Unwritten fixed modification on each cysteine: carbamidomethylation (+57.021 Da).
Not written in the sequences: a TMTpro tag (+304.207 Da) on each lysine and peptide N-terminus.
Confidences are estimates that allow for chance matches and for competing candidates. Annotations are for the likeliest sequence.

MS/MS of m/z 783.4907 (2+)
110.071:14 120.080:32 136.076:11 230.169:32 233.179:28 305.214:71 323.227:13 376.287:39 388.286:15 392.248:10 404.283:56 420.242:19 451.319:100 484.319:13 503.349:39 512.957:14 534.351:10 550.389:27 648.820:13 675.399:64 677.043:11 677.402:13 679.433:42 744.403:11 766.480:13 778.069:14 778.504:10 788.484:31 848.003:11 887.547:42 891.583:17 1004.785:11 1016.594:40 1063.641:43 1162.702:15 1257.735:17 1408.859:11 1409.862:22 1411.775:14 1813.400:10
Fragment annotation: 305.214 is tag ion | 376.287 is a1 | 404.283 is b1 | 451.319 is y1 | 503.349 is b2 | 550.389 is y2 | 675.399 is b4 | 679.433 is y3 | 778.504 is y4 | 788.484 is b5 | 887.547 is b6 | 891.583 is y5 | 1016.594 is b7 | 1063.641 is y7 | 1162.702 is y8
Candidate: VVGDLVEVK - 80%; VVGDIVEVK - 15%
Observed mass: 1564.967 Da

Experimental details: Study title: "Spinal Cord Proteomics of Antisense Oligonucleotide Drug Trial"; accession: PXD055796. Taxon: Homo sapiens. The protease here was trypsin. Acquisition: HCD on Orbitrap Astral.